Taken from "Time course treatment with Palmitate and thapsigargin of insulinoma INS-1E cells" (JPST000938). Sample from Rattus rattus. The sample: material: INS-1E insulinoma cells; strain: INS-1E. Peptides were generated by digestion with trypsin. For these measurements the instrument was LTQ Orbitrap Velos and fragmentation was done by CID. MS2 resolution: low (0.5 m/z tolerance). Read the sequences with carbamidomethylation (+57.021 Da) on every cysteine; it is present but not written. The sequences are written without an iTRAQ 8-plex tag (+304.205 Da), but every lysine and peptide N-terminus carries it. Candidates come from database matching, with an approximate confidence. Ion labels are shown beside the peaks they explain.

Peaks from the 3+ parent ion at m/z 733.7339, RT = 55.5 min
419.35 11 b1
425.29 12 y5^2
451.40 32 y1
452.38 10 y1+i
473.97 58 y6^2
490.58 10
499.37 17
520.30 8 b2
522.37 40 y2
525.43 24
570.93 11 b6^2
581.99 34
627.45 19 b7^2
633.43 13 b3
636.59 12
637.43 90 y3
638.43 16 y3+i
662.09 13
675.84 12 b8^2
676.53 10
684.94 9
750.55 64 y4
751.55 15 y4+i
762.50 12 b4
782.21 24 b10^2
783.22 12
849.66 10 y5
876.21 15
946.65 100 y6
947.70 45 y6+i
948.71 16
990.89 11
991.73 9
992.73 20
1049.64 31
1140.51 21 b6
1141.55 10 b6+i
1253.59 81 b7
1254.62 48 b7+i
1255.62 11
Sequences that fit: {"NTLEW[Dioxidation]CLPVIDAK": "90%"}
Formula: C84[13C]14H159N23[15N]2O29S; Calculated mass: 2198.1867 Da; Precursor mass error: -3.1 ppm; Matched intensity: 75%; Bond coverage: 11 of 12; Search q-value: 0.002; Measured neutral mass: 2198.180 Da; Residues the ladder does not order: W5-C6